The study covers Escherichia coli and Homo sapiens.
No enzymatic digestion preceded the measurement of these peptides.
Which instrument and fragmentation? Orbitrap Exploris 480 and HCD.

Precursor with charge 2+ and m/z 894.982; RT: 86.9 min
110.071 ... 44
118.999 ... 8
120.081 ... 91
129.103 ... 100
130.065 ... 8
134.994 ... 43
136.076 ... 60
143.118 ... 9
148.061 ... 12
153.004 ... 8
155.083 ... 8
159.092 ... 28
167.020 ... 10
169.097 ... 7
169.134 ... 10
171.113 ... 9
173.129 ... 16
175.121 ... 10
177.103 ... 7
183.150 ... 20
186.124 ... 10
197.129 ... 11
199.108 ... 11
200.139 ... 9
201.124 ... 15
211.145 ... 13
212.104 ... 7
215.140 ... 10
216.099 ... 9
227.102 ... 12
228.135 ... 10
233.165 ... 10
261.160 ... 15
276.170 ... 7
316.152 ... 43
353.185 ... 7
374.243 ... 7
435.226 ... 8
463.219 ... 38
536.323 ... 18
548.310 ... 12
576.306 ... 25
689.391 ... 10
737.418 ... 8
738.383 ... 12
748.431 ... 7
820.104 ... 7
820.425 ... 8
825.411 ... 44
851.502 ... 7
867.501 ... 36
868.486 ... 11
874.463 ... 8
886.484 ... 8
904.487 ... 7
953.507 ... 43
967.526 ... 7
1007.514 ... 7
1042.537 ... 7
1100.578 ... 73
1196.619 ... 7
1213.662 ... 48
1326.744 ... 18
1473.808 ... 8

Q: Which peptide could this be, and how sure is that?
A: SDIFLLFKSSDFITR, good

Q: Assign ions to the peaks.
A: 120.08 imm F; 175.12 y1; 197.13 int IT-18; 215.14 int IT; 233.17 int IF-28; 261.16 int IF; 276.17 y2; 316.15 b3; 374.24 int IFL; 435.23 a4; 463.22 b4; 536.32 y4; 548.31 a5; 576.31 b5; 689.39 b6; 737.42 y12^2; 738.38 y6; 825.41 y7; 886.48 precursor-17^2; 953.51 y8; 1100.58 y9; 1196.62 y10-17; 1213.66 y10; 1326.74 y11; 1473.81 y12

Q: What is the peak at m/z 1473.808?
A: Identity of m/z 1473.808: y12 - the last 12 residues (FLLFKSSDFITR), charge 1+.